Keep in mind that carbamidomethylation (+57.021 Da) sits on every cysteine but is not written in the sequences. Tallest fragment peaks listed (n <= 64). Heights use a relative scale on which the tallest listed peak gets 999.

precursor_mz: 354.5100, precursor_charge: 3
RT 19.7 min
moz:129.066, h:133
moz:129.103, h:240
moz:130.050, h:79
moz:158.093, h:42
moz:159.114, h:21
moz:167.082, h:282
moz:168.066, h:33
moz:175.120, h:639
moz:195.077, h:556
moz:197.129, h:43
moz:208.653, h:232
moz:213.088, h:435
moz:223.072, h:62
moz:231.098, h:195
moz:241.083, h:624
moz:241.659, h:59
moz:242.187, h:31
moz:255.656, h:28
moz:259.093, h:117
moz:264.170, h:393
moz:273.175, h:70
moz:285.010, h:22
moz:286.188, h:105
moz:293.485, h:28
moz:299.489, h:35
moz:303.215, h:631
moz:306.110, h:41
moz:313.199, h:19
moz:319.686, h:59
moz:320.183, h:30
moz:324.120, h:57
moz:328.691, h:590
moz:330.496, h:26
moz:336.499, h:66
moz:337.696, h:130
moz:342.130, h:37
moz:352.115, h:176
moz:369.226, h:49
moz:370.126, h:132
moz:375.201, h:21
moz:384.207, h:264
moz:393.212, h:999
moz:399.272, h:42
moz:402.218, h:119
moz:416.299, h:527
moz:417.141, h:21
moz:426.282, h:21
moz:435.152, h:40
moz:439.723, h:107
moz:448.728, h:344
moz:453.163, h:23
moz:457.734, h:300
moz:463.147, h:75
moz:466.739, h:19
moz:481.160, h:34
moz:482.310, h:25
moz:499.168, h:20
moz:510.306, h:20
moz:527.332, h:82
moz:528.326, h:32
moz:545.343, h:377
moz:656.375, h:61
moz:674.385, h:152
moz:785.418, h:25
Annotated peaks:
175.120	y1
303.215	y2
416.299	y3
208.653	y3^2
545.343	y4
273.175	y4^2
674.385	y5
337.696	y5^2
402.218	y6^2
466.739	y7^2
259.093	b2
158.093	y1-NH3
286.188	y2-NH3
399.272	y3-NH3
527.332	y4-H2O
264.170	y4-H2O^2
656.375	y5-H2O
328.691	y5-H2O^2
785.418	y6-H2O
393.212	y6-H2O^2
457.734	y7-H2O^2
241.083	b2-H2O
370.126	b3-H2O
499.168	b4-H2O
231.098	a2
242.187	internal-LK
Peptide candidates:
#1 EEEEELKR (confidence 99%)
Chemical formula: C43H72N12O19; Precursor error: +4.2 ppm; Matched intensity: 65%; Bonds covered: 7 of 7; Neutral mass: 1060.508 Da; Residues whose order the peaks leave open: none

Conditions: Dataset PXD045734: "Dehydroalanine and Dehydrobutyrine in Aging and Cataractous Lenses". Taxonomy: Homo sapiens. Lens regions homogenized and split into water-soluble, urea-soluble and urea-insoluble fractions; reduced, alkylated, trypsin-digested, STAGE-tip cleaned; nanoLC C18 90-min gradient, Q Exactive Plus, data-dependent HCD MS/MS. Conditions of this sample: material: lens fiber cells; extract: urea-insoluble fraction; lens region: inner nucleus. Digest: trypsin. Fragmented using HCD.